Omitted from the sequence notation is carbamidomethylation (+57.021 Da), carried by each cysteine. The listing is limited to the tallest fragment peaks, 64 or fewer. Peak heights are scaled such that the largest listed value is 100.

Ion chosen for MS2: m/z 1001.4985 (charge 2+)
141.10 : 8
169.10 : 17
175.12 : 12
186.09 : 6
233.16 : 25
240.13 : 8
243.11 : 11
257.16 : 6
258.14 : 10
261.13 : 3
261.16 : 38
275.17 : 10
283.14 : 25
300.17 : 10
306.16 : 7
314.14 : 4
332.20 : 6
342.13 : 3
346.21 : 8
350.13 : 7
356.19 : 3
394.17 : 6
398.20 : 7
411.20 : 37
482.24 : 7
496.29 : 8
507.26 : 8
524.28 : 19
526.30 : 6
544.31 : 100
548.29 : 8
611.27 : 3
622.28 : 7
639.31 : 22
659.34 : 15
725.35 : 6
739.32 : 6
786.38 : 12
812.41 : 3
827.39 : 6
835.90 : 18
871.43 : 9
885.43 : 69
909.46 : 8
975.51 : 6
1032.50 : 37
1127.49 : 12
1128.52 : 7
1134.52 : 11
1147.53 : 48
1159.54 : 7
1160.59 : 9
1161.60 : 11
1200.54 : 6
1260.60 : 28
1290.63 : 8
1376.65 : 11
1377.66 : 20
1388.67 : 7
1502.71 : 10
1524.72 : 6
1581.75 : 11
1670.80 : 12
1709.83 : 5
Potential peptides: {"FLAPANQIDFPEDPTAQK": "99%"}
PTMs: none | Formula: C91H136N22O29 | Calculated monoisotopic mass: 2000.9844 Da | Mass error: -1.0 ppm | Share of listed intensity explained: 72% | Bonds covered: 12 of 17 | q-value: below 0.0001 | Source protein: Uncharacterized protein (MXAN_2365, Q1D9T8) | Protein positions: 4-21
Identified fragments: 275.17 [y(2)], 346.21 [y(3)], 544.31 [y(5)], 659.34 [y(6)], 885.43 [y(8)], 1032.50 [y(9)], 1147.53 [y(10)], 1260.60 [y(11)], 1388.67 [y(12)], 1502.71 [y(13)], 1670.80 [y(15)], 835.90 [y(15)^2], 871.43 [y(16)^2], 261.16 [b(2)], 332.20 [b(3)], 257.16 [y(2)-H2O], 258.14 [y(2)-NH3], 526.30 [y(5)-H2O], 827.39 [y(15)-NH3^2], 1709.83 [b(16)-H2O], 233.16 [a(2)], 141.10 [int(AP-CO)], 169.10 [int(AP)], 186.09 [int(AN)], 240.13 [int(APA)], 243.11 [int(NQ)], 283.14 [int(PAN)], 342.13 [int(PED)], 356.19 [int(NQI)], 398.20 [int(PTAQ)], 411.20 [int(PANQ)], 524.28 [int(PANQI)], 611.27 [int(PEDPTA)], 639.31 [int(PANQID)]

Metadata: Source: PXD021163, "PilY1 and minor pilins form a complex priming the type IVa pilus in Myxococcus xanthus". The sample comes from Myxococcus xanthus DK 1622. Experimental condition: strain: DK1622 derivative. Digest: trypsin. Instrument used: Q Exactive.